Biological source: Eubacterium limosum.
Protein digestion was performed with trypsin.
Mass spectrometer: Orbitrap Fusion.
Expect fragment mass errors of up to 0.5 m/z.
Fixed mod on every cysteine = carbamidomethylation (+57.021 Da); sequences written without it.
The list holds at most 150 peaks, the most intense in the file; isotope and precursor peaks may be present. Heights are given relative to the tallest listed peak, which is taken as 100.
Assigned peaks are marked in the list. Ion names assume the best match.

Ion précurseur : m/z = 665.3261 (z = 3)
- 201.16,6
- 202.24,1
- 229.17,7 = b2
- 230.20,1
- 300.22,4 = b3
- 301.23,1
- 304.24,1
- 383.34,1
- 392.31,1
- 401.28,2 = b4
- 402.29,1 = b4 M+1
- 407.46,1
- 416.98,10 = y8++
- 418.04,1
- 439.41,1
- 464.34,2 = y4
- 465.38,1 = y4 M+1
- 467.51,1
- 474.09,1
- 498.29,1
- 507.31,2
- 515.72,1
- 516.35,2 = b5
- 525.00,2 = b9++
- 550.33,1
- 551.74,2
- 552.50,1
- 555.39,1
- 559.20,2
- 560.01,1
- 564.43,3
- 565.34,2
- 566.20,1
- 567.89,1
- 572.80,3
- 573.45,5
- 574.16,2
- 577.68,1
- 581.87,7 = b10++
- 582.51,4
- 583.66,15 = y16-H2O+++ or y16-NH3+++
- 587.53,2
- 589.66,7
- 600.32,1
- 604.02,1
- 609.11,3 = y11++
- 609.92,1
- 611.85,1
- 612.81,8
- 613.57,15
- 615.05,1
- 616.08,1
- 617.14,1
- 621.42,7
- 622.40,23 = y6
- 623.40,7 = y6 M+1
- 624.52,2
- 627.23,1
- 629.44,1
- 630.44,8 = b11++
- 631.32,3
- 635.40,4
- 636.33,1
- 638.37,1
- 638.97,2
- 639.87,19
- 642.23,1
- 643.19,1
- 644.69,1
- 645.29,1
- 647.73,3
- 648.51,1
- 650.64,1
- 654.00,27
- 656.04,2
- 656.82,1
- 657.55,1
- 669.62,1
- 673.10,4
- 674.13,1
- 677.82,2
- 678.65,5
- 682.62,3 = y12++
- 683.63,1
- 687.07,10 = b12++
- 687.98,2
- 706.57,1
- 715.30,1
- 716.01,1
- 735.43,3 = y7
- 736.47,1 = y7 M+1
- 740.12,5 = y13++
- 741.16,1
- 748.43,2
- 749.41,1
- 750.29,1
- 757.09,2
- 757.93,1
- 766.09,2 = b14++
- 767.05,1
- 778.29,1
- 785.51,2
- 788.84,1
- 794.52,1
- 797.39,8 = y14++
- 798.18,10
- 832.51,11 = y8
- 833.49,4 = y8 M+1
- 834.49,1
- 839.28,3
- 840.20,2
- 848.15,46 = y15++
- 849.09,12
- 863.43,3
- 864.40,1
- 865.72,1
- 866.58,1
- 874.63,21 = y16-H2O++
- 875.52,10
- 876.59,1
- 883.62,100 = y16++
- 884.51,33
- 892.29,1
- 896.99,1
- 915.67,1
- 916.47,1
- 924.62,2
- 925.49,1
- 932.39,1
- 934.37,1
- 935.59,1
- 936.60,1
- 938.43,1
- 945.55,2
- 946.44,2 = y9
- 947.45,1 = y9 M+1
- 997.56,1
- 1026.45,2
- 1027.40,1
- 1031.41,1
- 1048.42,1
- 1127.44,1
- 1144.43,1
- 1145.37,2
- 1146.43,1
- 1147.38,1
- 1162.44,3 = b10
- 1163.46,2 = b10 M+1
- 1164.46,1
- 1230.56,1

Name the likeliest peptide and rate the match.
DLATDDFNRNPIGTGPYK, 0.99

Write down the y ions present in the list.
y4, y6, y7, y8, y9, y11, y12, y13, y14, y15 and y16.

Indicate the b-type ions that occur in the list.
b2, b3, b4, b5, b9, b10, b11, b12 and b14.

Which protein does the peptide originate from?
ABC transporter substrate-binding protein (PTZ04_09165, A0ABT5UPT2), residues 177 to 194; the same sequence is also encoded elsewhere (other genes: 1).